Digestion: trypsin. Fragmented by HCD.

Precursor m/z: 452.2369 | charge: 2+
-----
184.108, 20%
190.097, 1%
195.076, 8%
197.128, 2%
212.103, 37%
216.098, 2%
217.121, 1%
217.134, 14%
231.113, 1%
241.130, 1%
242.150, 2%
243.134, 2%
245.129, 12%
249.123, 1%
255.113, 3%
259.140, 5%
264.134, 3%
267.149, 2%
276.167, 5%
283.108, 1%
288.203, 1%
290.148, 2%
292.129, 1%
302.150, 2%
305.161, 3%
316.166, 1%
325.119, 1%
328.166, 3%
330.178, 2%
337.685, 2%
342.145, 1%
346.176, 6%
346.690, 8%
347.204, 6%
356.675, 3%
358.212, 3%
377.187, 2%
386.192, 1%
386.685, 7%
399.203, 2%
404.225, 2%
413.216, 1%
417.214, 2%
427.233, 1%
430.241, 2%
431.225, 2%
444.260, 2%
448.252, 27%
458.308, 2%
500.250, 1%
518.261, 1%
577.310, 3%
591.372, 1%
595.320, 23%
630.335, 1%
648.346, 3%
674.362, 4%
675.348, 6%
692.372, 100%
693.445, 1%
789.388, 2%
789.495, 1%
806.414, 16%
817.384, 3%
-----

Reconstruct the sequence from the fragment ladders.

The neutral mass of the precursor (m/z 452.2369, 2+) is 902.459 Da.

y ions read from the C-terminal end; the starting point is water plus a proton (19.018):
y2 276.167: +257.149 = a gap (could be E + K, or R + T, in either order)
y3 347.204: +71.037 = A
y4 448.252: +101.048 = T
y5 595.320: +147.068 = F
y6 692.372: +97.052 = P
y7 806.414: +114.042 = N
The last y ion falls 97.05 short of MH+, which corresponds to P

Sequence with mass gaps: PNPFTA[257.149].

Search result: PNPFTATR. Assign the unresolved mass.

Gap 257.149 -> TR (257.149)
Calculated mass 902.461 Da; observed 902.459 Da.

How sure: near certain, 99%
Assigned peaks: 692.372 y6, 212.103 b2, 448.252 y4, 595.320 y5, 184.108 a2, 806.414 y7, 217.134 internal PF-CO, 245.129 internal PF, 195.076 b2-NH3, 346.690 y6(2+), 347.204 y3, 346.176 internal PFT, 675.348 y6-NH3, 276.167 y2, 259.140 y2-NH3, 674.362 y6-H2O, 577.310 y5-H2O, 328.166 internal PFT-H2O, 417.214 internal PFTA, 789.388 y7-NH3, 431.225 y4-NH3, 330.178 y3-NH3, 337.685 y6-H2O(2+), 430.241 y4-H2O, 292.129 b3-NH3, 249.123 internal FT, 518.261 internal PFTAT, 231.113 internal FT-H2O